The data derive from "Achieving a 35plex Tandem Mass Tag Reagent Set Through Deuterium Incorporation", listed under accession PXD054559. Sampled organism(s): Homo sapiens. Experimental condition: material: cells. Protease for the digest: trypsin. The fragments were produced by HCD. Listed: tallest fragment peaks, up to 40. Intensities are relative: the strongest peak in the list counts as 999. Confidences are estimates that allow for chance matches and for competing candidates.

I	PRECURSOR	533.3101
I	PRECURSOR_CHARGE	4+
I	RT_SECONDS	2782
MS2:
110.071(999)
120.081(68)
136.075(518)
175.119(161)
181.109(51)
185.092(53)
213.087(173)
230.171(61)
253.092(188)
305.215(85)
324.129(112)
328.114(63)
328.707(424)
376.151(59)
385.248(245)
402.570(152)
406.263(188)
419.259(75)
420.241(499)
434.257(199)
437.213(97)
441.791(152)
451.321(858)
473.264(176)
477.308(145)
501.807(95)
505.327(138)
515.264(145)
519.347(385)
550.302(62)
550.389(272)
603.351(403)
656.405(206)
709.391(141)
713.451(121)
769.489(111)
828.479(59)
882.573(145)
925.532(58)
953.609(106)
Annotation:
110.071  immonium H
136.075  immonium Y
185.092  internal-DP-CO
213.087  internal-DP
253.092  internal-HD
305.215  whole tag
324.129  internal-AHD
328.114  internal-DPD
328.707  b3 2+
376.151  internal-PDY
385.248  b4 2+
402.570  b8 3+
406.263  b1
437.213  internal-LAHD
441.791  b5 2+
451.321  y1
473.264  b10 3+
477.308  b6 2+
519.347  b2
550.389  y2
603.351  b8 2+
656.405  b3
709.391  b10 2+
713.451  y3
769.489  b4
828.479  y4
882.573  b5
925.532  y5
953.609  b6
Possible sequences:
#1 [TMTpro]-TIHLLAHDPDYVK[TMTpro]: 99%
Modified residues: a TMTpro tag on the N-terminus and a TMTpro tag on K13
Theoretical neutral mass: 2129.2130 Da
Cleavages seen: 11 of 12
Protein: Sister chromatid cohesion protein PDS5 homolog B (PDS5B, Q9NTI5)
Position in protein: 995-1007
Species: Homo sapiens
Neutral mass: 2129.211 Da